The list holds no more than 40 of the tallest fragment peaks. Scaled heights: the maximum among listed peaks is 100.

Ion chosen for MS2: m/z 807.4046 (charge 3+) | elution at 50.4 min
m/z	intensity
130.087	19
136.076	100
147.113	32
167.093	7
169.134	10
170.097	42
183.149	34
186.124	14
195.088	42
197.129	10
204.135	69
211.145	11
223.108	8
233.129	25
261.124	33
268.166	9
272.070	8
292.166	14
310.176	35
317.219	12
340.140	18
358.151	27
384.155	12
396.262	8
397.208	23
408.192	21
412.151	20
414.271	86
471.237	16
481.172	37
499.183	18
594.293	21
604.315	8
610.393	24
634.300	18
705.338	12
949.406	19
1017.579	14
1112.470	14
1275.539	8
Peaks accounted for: no ion series assigned
Proposed sequence: unknown
Precursor neutral mass: 2419.192 Da

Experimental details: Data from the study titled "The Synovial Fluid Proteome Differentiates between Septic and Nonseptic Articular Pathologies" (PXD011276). Taxonomy: Equus caballus. The study profiles the equine synovial fluid proteome to find protein markers that separate septic from non-septic joint disease, and osteoarthritis from osteochondrosis. Synovial fluid from clinically diagnosed horses and from healthy abattoir joints was compared by label-free quantitative proteomics. The runs here cover the healthy, osteoarthritis and osteochondrosis groups. Conditions of this sample: material: synovial fluid; health: healthy; collection: post mortem, abattoir; extract: ProteoMiner low-abundance protein enrichment, on-bead tryptic digest. The peptides come from proteins digested with trypsin. MS used: Q Exactive.